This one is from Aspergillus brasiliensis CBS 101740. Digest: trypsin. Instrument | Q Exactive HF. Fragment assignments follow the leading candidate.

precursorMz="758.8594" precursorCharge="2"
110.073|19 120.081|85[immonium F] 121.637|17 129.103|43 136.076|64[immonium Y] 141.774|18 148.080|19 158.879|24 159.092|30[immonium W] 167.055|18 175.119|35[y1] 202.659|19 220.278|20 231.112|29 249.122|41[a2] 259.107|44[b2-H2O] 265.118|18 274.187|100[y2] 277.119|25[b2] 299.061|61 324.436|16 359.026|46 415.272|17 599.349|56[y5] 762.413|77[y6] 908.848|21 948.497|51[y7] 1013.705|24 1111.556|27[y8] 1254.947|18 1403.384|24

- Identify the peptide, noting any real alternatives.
  EFEYWYPLDVR (high)

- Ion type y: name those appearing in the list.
  y1, y2, y5, y6, y7 and y8.

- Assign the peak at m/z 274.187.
  m/z 274.187 is due to y2, that is, the last 2 residues (VR), charge 1+.

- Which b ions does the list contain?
  b2.